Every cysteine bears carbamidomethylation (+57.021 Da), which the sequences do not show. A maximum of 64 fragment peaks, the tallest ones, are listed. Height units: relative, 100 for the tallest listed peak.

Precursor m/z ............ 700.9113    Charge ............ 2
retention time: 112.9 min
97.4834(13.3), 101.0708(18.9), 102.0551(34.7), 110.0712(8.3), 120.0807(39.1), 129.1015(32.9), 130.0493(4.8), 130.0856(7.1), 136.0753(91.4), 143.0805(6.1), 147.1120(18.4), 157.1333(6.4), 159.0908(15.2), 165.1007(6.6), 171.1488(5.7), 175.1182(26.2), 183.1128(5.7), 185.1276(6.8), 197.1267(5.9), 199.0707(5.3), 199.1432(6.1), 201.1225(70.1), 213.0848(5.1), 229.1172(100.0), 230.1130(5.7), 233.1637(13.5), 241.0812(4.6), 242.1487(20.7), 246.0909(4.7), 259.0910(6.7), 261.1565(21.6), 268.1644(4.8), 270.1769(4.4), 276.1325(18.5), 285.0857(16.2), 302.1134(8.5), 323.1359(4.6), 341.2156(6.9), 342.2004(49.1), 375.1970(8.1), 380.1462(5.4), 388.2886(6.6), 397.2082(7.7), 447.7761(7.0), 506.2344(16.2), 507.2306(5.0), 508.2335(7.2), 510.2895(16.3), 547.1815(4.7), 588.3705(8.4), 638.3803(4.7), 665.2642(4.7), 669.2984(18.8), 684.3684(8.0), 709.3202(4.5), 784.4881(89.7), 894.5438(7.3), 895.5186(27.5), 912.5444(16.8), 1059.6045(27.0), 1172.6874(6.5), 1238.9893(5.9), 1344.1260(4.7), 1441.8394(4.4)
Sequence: DLLFQPVAELKK
How sure: 99%
Mods: none
Monoisotopic mass: 1399.8075 Da
Matched intensity: 63%
Bonds covered: 7 of 11
From protein: ATP-dependent 6-phosphofructokinase, platelet type (Pfkp, Q9WUA3)
Taxon: Mus musculus
Precursor neutral mass: 1399.808 Da
Order taken from the database: D1-L2, P6-V7, A8-E9, L10-K11
Fragment annotation: b2 229.1172 | y7 784.4881 | a2 201.1225 | b3 342.2004 | imm F 120.0807 | imm E 102.0551 | y1-18 129.1015 | y8-17 895.5186 | y9 1059.6045 | internal-LF 261.1565 | imm Q 101.0708 | internal-FQ 276.1325 | y1 147.1120 | y8 912.5444 | internal-PVAEL 510.2895 | internal-LF-28 233.1637 | y5 588.3705 | internal-PVAE 397.2082 | y8-18 894.5438 | y1-17 130.0856 | y8-18^2+ 447.7761 | y3 388.2886 | y10 1172.6874 | internal-PV 197.1267 | internal-PVA 268.1644 | internal-PVAELK 638.3803

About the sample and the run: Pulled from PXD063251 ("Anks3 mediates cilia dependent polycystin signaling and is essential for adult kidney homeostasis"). The sample was obtained from Mus musculus. Recorded for this sample: strain: Pkd1 flox/flox; Pax8rtTA; TetOCre; material: primary kidney cell culture; extract: anti-Anks3 immunoprecipitate, 75 kDa gel band. Digestion was done with trypsin. The instrument was Q Exactive Plus.